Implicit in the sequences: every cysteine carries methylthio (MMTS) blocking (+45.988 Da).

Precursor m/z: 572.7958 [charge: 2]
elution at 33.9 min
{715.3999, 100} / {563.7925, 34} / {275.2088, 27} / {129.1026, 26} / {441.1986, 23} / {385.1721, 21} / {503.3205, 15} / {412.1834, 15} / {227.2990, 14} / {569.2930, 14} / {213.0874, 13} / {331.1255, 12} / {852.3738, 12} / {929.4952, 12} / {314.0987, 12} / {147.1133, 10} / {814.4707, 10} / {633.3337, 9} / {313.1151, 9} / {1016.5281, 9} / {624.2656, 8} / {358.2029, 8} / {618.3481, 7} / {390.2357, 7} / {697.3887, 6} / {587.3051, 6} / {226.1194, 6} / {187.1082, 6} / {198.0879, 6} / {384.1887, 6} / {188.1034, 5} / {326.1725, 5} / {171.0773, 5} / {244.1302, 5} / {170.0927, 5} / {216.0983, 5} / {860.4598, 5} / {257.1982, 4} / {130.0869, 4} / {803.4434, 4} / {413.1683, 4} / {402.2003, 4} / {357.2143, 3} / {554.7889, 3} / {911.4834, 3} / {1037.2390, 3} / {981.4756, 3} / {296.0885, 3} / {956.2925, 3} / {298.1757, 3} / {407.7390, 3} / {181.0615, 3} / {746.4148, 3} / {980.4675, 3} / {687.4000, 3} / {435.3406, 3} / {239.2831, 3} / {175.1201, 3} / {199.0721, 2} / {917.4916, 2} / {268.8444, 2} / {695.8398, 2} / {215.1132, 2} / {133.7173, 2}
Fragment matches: y1+ +K = 147.1133 | y6+ = 618.3481 | y7+ +P = 715.3999 | y7++ = 358.2029 | y8+ +V = 814.4707 | y8++ = 407.7390 | y9+ +D = 929.4952 | y10+ +S = 1016.5281 | b2+ +QS = 216.0983 | b3+ +D = 331.1255 | y1-H2O+ = 129.1026 | y1-NH3+ = 130.0869 | y5-H2O++ = 244.1302 | y7-H2O+ = 697.3887 | y9-H2O+ = 911.4834 | b2-H2O+ = 198.0879 | b2-NH3+ = 199.0721 | b3-H2O+ = 313.1151 | b3-NH3+ = 314.0987 | b4-H2O+ = 412.1834 | b4-NH3+ = 413.1683 | b10-H2O+ = 980.4675 | a2+ = 188.1034 | prec-H2O++ = 563.7925 | int(PLESAA) = 569.2930 | b10-H2O+ isotope = 981.4756
Peptide: QSDVPLESAAK
Assignment confidence: very strong
Could also be: nothing close
PTMs: none | Calculated mass: 1143.5772 Da | Precursor mass error: -0.1 ppm | Intensity explained: 56% | Backbone bonds with an ion: 6 of 10 | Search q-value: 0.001 | Neutral mass: 1143.577 Da

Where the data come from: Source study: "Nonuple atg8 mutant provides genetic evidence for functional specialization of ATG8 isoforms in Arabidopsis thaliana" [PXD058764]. Sample source (organism): Arabidopsis thaliana. The sample: strain: Col-0; material: seedlings, 7-day-old; extract: streptavidin pull-down of biotinylated proteins, on-bead trypsin digest. enzyme=trypsin. How were the spectra acquired? On Orbitrap Exploris 480, using HCD.